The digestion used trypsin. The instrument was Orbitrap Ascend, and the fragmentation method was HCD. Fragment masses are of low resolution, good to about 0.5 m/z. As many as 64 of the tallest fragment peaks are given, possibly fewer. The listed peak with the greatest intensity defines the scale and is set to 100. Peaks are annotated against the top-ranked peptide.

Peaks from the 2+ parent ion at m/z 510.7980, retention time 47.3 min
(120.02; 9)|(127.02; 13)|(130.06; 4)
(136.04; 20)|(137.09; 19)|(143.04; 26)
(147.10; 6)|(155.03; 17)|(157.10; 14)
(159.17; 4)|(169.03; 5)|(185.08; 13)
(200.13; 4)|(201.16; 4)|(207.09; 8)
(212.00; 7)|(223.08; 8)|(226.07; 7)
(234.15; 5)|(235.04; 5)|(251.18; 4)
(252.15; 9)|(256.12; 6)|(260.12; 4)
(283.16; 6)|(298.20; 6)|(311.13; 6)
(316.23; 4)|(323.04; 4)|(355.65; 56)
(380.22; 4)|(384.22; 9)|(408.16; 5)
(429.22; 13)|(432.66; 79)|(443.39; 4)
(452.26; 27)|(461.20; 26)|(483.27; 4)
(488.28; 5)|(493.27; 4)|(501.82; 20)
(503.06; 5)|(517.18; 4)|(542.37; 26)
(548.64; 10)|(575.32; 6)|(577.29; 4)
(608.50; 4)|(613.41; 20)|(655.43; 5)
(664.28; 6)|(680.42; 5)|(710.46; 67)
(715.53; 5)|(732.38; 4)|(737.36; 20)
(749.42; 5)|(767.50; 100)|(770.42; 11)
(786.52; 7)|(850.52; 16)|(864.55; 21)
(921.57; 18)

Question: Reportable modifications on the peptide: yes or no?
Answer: Modified: yes (a heavy SILAC label on R10).

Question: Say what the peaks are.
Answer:
185.08	y1 +R[Label:13C(6)15N(4)]
298.20	y2 +L
429.22	y3 +M
542.37	y4 +L
613.41	y5 +A
710.46	y6 +P
355.65	y6++
767.50	y7 +G
384.22	y7++
864.55	y8 +P
432.66	y8++
921.57	y9 +G
157.10	b2 +VG
311.13	b4 +PG
408.16	b5 +P
749.42	y7-H2O
283.16	a4
380.22	a5
461.20	b6-H2O or y9++
501.82	parent-H2O++

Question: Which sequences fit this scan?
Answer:
1) VGPGPALMLR[Label:13C(6)15N(4)] | 99%

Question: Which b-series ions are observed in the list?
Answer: b2, b4 and b5.

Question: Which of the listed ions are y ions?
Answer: y1, y2, y3, y4, y5, y6, y7, y8 and y9.